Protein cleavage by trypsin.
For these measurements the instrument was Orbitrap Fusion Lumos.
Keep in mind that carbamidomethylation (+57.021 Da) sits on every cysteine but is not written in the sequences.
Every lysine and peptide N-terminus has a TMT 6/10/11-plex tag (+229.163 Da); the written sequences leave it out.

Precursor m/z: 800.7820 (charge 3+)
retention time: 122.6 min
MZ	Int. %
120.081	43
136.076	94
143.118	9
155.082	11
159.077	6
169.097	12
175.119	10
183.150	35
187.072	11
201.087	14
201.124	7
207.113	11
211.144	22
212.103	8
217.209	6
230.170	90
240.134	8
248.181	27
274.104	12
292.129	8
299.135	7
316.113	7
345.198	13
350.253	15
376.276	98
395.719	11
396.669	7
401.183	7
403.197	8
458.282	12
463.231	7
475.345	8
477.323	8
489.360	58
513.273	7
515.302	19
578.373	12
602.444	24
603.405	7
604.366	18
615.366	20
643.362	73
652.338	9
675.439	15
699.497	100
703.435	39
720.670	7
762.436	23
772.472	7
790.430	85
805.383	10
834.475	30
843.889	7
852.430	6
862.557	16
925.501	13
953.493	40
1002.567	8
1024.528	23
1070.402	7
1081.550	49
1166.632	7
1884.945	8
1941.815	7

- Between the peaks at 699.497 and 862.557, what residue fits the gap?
  It works out to 163.060, which fits tyrosine (Y) (residue mass 163.063).

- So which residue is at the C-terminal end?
  K, lysine.

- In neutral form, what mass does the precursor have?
  2399.324 Da = 3 × (m/z − 1.00728).

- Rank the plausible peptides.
  1. DLGQFYAGLSGEAYPIIK - high

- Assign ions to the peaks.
  - F immonium, 120.081
- Y immonium, 136.076
- internal-GE-CO, 159.077
- internal-PI-CO, 183.150
- internal-GE, 187.072
- internal-EA, 201.087
- internal-LS, 201.124
- internal-PI, 211.144
- tag ion, 230.170
- internal-SGE, 274.104
- internal-YAG, 292.129
- b1, 345.198
- y4(2+), 350.253
- y1, 376.276
- b2, 458.282
- y2, 489.360
- b3, 515.302
- y3, 602.444
- a4, 615.366
- b4, 643.362
- y4, 699.497
- a5, 762.436
- b5, 790.430
- y5, 862.557
- a6, 925.501
- b6, 953.493
- b7, 1024.528
- b8, 1081.550